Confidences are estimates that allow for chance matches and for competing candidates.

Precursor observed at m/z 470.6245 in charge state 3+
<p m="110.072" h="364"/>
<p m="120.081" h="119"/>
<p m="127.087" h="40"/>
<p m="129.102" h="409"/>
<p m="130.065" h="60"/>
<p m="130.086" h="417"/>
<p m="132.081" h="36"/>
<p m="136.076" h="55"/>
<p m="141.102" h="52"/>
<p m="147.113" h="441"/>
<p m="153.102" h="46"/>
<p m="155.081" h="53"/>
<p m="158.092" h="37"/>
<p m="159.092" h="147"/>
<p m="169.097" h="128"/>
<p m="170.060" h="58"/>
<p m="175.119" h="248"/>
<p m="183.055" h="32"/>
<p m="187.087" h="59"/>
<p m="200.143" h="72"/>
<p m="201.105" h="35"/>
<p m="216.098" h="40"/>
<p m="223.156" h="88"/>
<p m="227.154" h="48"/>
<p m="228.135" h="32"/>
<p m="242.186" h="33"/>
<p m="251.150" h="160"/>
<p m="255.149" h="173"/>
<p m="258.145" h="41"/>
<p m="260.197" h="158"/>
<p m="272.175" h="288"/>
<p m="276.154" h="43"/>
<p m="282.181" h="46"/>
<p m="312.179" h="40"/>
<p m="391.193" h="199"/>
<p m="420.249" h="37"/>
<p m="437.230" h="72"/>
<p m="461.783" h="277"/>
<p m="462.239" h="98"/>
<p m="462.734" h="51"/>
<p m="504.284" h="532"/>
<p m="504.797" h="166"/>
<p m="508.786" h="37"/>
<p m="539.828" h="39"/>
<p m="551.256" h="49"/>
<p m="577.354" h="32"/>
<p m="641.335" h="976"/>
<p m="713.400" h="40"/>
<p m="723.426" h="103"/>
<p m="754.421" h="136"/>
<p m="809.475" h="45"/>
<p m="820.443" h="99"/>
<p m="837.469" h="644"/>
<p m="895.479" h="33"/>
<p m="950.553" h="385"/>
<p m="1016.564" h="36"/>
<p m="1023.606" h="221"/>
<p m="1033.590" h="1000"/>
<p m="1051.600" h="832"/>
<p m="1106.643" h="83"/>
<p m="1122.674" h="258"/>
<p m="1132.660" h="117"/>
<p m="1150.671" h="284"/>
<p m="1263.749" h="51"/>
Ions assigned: 147.113 is y1, 260.197 is y2, 723.426 is b6, 837.469 is b7, 950.553 is b8, 1051.600 is b9, 1150.671 is b10, 1263.749 is b11, 129.102 is y1-H2O, 130.086 is y1-NH3, 242.186 is y2-H2O, 577.354 is b5-NH3, 820.443 is b7-NH3, 1033.590 is b9-H2O, 1132.660 is b10-H2O, 809.475 is a7, 1023.606 is a9, 1122.674 is a10, 228.135 is int(NI), 282.181 is int(PLA)
Rank 1: RRPLAENITVLK (prob. 0.99)
Theoretical neutral mass: 1408.8514 Da
Mass error: +0.2 ppm
Backbone bonds with an ion: 6 of 11
Neutral mass: 1408.852 Da
Residues whose order the peaks leave open: R1-E6

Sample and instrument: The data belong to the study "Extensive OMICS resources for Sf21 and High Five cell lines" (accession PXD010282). The study's record names Spodoptera frugiperda and Trichoplusia ni. Recorded for this sample: strain: Sf21; material: cells; extract: tryptic peptides, high pH reversed-phase prefractionated; method: MaxQuant Andromeda peak list, HCD FTMS. For digestion, trypsin was used. Fragment m/z values are singly charged equivalents where a charge could be assigned, and as recorded otherwise.